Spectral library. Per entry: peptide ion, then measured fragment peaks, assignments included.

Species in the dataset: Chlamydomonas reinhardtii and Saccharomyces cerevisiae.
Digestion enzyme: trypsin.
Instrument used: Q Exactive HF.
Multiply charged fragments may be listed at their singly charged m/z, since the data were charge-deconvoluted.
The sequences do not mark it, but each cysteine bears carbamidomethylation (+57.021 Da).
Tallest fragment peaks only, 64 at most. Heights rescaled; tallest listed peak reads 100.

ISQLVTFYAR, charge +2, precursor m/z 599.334
- (84.0451,10) imm Q-NH3
- (84.0814,12)
- (85.0113,5)
- (86.0970,100) imm L/I
- (101.0714,47) imm Q
- (102.0555,6)
- (103.0216,7)
- (105.0661,5)
- (118.9987,15)
- (120.0811,25) imm F
- (129.0663,4)
- (129.1024,21)
- (130.0868,6)
- (134.9934,9)
- (136.0758,24) imm Y
- (147.1130,15)
- (155.1183,5)
- (157.1337,11)
- (169.1345,4)
- (173.1285,21) a2
- (175.1193,32) y1
- (178.0532,18)
- (183.1131,8) b2-H2O
- (185.1287,5)
- (185.1654,6) LV-CO internal
- (187.1453,5)
- (197.1293,8)
- (199.1808,9)
- (200.1395,16)
- (201.1236,27) b2
- (210.0255,25)
- (211.1093,5)
- (213.1613,5) LV internal
- (214.1550,9) QL-CO internal
- (215.1382,6)
- (216.0983,30) SQ internal
- (224.1414,4)
- (227.1753,8)
- (228.1340,7)
- (229.1174,20)
- (237.1227,5)
- (242.1511,6) QL internal
- (246.1565,6) y2
- (249.1243,8) TF internal
- (277.1187,6)
- (298.1673,9)
- (311.1714,25) b3-H2O
- (329.1817,36) b3
- (340.2201,7)
- (387.2722,6)
- (392.1924,9) y3-NH3
- (409.2191,12) y3
- (425.2404,4) b4-NH3
- (442.2657,12) b4
- (556.2880,18) y4
- (657.3351,91) y5
- (754.4595,10)
- (755.4620,16)
- (756.4024,80) y6
- (869.4880,57) y7
- (979.5322,23) y8-H2O
- (997.5456,15) y8
- (1066.5604,5) y9-H2O
- (1084.5774,24) y9
P(correct): 99%

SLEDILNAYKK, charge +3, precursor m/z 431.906
- (98.9847,3)
- (102.0553,5) imm E
- (103.0217,3)
- (110.0714,3)
- (118.9989,3)
- (120.0809,22)
- (123.0807,3)
- (123.1174,3)
- (128.1074,4)
- (129.1024,24) y1-H2O
- (130.0863,6) y1-NH3
- (133.0862,8)
- (134.9940,3)
- (136.0758,13) imm Y
- (147.1130,12) y1
- (157.1336,6)
- (169.0859,4)
- (173.1286,100) a2
- (175.1196,6)
- (177.1125,3)
- (185.1295,2)
- (186.0881,3) NA internal
- (197.1287,2)
- (199.0725,5)
- (199.1818,4)
- (201.1237,32) b2
- (204.1352,6)
- (215.1407,3)
- (216.1240,3)
- (223.6321,5)
- (227.0671,5) ED-H2O internal
- (228.1357,2) LN internal
- (229.1173,5) DI internal
- (233.1649,10)
- (244.1655,15)
- (245.0766,13) ED internal
- (261.1602,10)
- (275.2079,7) y2
- (292.1648,6) YK internal
- (299.1717,3) LNA internal
- (312.1559,3) b3-H2O
- (340.1519,3) LED-H2O internal
- (349.1512,4) NAY internal
- (357.2502,3)
- (358.1617,5) LED internal
- (361.0240,2)
- (392.7687,10)
- (415.2530,4)
- (438.2704,5) y3
- (445.1914,3) b4
- (486.3018,6)
- (487.3069,17)
- (509.3089,7) y4
- (530.2870,2)
- (549.3042,2)
- (600.3948,5)
- (601.3903,8)
- (606.3278,6) y5-NH3
- (623.3508,22) y5
- (662.3860,4)
- (736.4360,19) y6
- (849.5228,4) y7
- (1075.5795,7) y9-H2O
- (1102.4489,3)
P(correct): 99%

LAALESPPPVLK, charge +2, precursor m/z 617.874
- (86.0969,58) imm L/I
- (118.9989,3)
- (119.0527,4)
- (120.0808,4)
- (129.1025,8) y1-H2O
- (130.0867,4) y1-NH3
- (134.9931,4)
- (136.0757,3)
- (143.0818,3) AA internal
- (147.1129,6) y1
- (157.1337,40) a2
- (173.1289,5)
- (175.1192,7)
- (178.0538,4)
- (185.1287,81) b2
- (185.1667,3)
- (199.1808,14)
- (201.1239,4)
- (210.0252,7)
- (211.1440,9)
- (214.1187,5)
- (215.1393,5) LE-CO internal
- (216.1240,3)
- (223.8982,4)
- (227.1752,5)
- (243.1337,13) LE internal
- (256.1656,78) b3
- (260.1970,5) y2
- (264.1349,3)
- (283.1400,11)
- (314.1711,11) ALE internal
- (325.1895,4)
- (325.7155,7) y6++
- (328.1659,3)
- (341.2558,9) y3-H2O
- (354.1776,10)
- (365.1846,3)
- (369.2505,7) b4
- (372.1882,3)
- (385.2075,10) AALE internal
- (391.2341,7) PPPV internal
- (425.2746,3)
- (447.2567,4)
- (456.3186,12) y4
- (485.2841,8)
- (504.3178,6) PPPVL internal
- (522.3278,6)
- (535.3575,3)
- (548.3195,5)
- (553.3702,38) y5
- (591.3492,3)
- (650.4232,100) y6
- (689.3737,3)
- (722.3528,4)
- (737.4548,61) y7
- (764.3613,11)
- (809.3798,10)
- (848.4857,12) y8-H2O
- (863.4243,6)
- (866.4995,37) y8
- (878.4581,5)
- (979.5801,15) y9
- (1007.4964,12)
- (1050.6174,11) y10
P(correct): 99%

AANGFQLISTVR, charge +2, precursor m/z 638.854
- (101.0713,5) imm Q
- (115.0870,19) a2
- (118.9988,4)
- (120.0810,24) imm F
- (129.1025,26)
- (133.0436,5)
- (134.9938,4)
- (136.0763,8)
- (143.0815,23) b2
- (147.1131,4)
- (172.0717,13) NG internal
- (173.1293,4) IS-CO internal
- (175.1192,28) y1
- (178.0542,5)
- (186.0890,6) AN internal
- (199.1824,4)
- (201.1248,6) IS internal
- (205.0979,4) GF internal
- (207.1136,4)
- (210.0271,6)
- (217.1349,4)
- (219.0008,5)
- (223.8382,5)
- (243.1100,8) ANG internal
- (245.1292,8)
- (257.1265,6) b3
- (271.1037,9)
- (274.1195,6)
- (274.1890,7) y2
- (276.1353,6) FQ internal
- (302.1152,6)
- (314.1451,12) b4
- (319.1405,15) NGF internal
- (333.1570,5) GFQ internal
- (339.1667,4)
- (345.1564,15)
- (373.1506,12)
- (375.2347,9) y3
- (399.7479,5) y7-H2O++
- (416.1934,16)
- (430.1736,5)
- (433.2216,4)
- (444.1887,4) b5-NH3
- (445.2469,5)
- (462.2670,74) y4
- (485.2820,8)
- (575.3514,67) y5
- (586.3323,28)
- (657.3370,4)
- (688.4348,78) y6
- (697.3647,4)
- (714.3907,6)
- (776.4061,14)
- (798.4865,7) y7-H2O
- (799.4694,15) y7-NH3
- (813.4514,4)
- (816.4944,100) y7
- (845.4455,6)
- (847.4324,10)
- (918.4785,5)
- (963.5627,33) y8
- (1020.5829,45) y9
- (1134.6211,16) y10
- (1216.6385,4)
P(correct): 99%